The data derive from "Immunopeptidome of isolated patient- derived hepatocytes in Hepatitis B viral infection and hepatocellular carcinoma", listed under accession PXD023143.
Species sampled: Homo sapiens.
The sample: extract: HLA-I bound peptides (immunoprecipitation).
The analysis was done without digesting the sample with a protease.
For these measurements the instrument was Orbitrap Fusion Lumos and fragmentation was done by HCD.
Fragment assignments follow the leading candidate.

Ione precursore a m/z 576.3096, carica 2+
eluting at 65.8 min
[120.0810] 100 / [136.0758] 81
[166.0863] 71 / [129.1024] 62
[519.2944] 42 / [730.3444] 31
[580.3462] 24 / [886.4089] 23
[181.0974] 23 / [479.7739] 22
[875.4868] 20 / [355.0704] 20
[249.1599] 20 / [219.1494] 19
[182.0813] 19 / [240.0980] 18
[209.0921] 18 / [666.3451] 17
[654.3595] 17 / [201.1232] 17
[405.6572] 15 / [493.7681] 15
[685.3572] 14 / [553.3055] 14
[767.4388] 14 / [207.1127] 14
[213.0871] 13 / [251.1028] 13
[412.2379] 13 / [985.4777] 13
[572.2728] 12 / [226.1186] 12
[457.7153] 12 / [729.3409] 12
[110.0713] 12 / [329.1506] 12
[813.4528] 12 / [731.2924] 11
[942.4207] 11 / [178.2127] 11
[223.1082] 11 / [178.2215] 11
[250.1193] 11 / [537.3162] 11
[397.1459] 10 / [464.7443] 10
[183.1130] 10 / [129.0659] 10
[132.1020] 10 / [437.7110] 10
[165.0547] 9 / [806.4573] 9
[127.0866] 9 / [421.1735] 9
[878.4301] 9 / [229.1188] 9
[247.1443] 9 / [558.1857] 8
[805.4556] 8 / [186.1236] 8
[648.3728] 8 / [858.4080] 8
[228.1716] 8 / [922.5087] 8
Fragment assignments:
166.0863 → y1
329.1506 → y2
572.2728 → y4
685.3572 → y5
813.4528 → y6
240.0980 → b2
580.3462 → b5
412.2379 → b7^2
493.7681 → b8^2
805.4556 → b7-H2O
120.0810 → immonium F
136.0758 → immonium Y
Candidates:
1) [-17.0265]-QQVKIKDYF: 99%
Mods: cyclisation to pyroglutamate on the N-terminus | Monoisotopic mass: 1150.6023 Da | Precursor mass error: +2.1 ppm | Bonds covered: 6 of 8 | Neutral mass: 1150.605 Da